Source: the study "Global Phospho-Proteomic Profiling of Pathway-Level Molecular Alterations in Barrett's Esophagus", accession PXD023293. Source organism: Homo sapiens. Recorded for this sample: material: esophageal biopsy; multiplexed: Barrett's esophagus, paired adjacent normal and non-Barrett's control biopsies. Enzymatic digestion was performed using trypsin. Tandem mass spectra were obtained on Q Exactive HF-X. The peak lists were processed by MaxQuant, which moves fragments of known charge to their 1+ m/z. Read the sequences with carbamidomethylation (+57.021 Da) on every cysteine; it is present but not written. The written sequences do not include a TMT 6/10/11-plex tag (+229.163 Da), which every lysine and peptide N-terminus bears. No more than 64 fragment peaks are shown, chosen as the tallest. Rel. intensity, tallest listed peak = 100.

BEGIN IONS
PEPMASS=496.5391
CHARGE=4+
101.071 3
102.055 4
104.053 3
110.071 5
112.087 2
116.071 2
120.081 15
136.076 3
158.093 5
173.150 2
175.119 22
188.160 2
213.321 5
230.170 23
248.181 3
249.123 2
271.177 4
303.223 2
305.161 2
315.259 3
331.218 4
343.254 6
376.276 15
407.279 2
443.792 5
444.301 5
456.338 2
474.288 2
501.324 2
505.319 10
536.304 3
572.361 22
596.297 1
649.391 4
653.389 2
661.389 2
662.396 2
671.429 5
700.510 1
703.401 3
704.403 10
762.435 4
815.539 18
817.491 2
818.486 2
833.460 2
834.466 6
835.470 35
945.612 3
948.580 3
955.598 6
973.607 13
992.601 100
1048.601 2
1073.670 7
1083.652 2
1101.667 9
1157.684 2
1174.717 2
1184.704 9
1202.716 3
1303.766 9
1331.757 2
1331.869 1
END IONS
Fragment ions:
376.28 → y1+
505.32 → y2+
700.51 → b2+
815.54 → b3+
443.79 → b4++
973.61 → b5+
1101.67 → b6+
1202.72 → b7+
1331.76 → b8+
955.60 → b5-H2O+
1083.65 → b6-H2O+
1184.70 → b7-H2O+
945.61 → a5+
1073.67 → a6+
1174.72 → a7+
1303.77 → a8+
101.07 → Imm-Q
102.06 → Imm-E
120.08 → Imm-F
230.17 → cleaved tag
Candidate sequences:
- KIDASQTEFEK | almost certain, 98%
Modified residues: only the fixed ones
Formula: C80[13C]12H150N17[15N]3O27
Calculated mass: 1982.1293 Da
Explained intensity: 35%
Backbone bonds with an ion: 9 of 10
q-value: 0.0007
Residues whose order the peaks leave open: K1-I2